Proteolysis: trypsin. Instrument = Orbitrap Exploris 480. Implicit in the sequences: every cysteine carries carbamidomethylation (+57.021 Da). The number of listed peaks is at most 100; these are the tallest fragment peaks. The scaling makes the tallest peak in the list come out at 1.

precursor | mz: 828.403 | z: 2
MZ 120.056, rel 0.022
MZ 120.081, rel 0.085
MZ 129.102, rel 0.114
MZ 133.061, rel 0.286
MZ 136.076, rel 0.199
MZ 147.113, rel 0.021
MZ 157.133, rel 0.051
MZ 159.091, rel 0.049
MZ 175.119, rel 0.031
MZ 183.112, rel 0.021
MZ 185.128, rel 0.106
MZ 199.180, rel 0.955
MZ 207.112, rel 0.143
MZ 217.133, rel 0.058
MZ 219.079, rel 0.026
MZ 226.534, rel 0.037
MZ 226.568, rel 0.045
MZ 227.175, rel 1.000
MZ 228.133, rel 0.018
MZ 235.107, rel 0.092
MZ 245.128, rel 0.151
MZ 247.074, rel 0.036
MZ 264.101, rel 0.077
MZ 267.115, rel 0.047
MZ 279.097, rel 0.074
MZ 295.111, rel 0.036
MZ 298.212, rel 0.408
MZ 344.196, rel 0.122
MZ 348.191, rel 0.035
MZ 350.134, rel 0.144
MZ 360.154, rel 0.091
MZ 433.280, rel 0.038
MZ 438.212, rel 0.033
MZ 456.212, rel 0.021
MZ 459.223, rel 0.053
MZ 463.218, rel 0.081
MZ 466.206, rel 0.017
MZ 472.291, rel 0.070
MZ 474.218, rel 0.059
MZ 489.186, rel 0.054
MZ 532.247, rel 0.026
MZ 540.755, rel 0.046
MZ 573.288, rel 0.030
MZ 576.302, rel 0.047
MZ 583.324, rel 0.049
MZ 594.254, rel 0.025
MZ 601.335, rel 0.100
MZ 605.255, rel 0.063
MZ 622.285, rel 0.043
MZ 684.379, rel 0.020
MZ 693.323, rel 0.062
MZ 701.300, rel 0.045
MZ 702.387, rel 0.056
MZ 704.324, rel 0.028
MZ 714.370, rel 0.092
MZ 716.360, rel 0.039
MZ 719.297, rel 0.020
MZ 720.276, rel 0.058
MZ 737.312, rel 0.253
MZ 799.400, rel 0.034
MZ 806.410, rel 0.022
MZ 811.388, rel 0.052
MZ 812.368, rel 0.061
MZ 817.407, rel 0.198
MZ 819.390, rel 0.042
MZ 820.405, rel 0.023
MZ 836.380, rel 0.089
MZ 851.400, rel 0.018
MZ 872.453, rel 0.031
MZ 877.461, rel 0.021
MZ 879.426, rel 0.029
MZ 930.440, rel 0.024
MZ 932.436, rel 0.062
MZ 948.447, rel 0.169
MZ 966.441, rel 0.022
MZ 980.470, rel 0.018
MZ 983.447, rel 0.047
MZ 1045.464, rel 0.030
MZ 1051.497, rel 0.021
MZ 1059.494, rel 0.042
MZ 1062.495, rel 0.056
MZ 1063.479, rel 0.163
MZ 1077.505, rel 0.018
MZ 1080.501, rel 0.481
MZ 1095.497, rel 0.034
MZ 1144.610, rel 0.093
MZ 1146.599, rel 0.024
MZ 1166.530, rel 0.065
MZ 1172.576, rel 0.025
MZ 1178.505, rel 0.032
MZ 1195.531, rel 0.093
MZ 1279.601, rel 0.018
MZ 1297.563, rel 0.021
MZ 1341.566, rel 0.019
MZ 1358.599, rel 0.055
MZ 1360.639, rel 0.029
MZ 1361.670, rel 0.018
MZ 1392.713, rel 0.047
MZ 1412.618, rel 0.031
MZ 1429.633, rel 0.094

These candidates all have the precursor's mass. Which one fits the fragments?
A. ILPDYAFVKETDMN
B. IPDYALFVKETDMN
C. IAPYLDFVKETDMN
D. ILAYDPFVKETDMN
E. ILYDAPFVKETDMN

Pick D, ILAYDPFVKETDMN. A count of matched b and y ions gives 8 for A, 6 for B, 7 for C, 14 for D and 11 for E.

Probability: 0.99
Ions assigned: 227.175 [b2+], 199.180 [a2+], 1080.501 [y9+], 298.212 [b3+], 133.061 [y1+], 737.312 [y6+], 136.076 [immonium Y], 1063.479 [y9-NH3+], 245.128 [int PF], 350.134 [int AYD], 207.112 [int AY-CO], 344.196 [int PFV], 185.128 [int LA], 601.335 [int PFVKE], 1429.633 [y12+], 1195.531 [y10+], 235.107 [int AY], 360.154 [int DPF], 836.380 [y7+], 120.081 [immonium F], 463.218 [int LAYD], 264.101 [y2+], 279.097 [int YD], 472.291 [int PFVK], 474.218 [int KETD], 217.133 [int PF-CO], 1062.495 [y9-H2O+], 1358.599 [y11+], 459.223 [int DPFV], 157.133 [int LA-CO], 576.302 [b5+], 983.447 [y8+], 1392.713 [b12+], 540.755 [y9++], 819.390 [precursor-H2O++], 247.074 [y2-NH3+], 348.191 [int LAY], 1178.505 [y10-NH3+], 532.247 [y9-NH3++], 719.297 [y6-H2O+], 1341.566 [y11-NH3+]